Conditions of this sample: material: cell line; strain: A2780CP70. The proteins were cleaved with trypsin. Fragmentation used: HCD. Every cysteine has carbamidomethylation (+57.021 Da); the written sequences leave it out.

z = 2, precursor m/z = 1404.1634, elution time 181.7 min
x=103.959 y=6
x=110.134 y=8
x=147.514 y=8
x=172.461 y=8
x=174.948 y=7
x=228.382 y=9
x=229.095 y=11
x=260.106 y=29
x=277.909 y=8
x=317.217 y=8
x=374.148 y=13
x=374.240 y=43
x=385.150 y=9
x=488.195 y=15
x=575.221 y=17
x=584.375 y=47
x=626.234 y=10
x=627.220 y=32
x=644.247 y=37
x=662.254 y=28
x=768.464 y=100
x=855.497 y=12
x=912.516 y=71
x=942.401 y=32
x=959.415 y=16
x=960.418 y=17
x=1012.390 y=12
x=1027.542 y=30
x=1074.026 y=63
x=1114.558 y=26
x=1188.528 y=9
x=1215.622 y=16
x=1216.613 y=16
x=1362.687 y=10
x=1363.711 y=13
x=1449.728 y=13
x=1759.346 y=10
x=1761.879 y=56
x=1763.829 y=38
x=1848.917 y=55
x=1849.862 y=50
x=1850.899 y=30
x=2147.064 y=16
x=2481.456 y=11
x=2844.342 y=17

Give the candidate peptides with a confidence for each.
MQNNSSPSISPNTSFTSDGSPSPLGGIK, probability 0.99

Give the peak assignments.
y3: 317.217
y4: 374.240
y6: 584.375
y8: 768.464
y9: 855.497
y10: 912.516
y11: 1027.542
y12: 1114.558
y13: 1215.622
y14: 1362.687
y15: 1449.728
y18: 1761.879
y19: 1848.917
b2: 260.106
b3: 374.148
b4: 488.195
b5: 575.221
b6: 662.254
b9: 959.415
b6-H2O: 644.247
b9-NH3: 942.401
int. NN: 229.095
b9 M+1: 960.418

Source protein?
5'-3' exoribonuclease 2 (XRN2, Q9H0D6), residues 466 to 493.

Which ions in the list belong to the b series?
b2, b3, b4, b5, b6 and b9.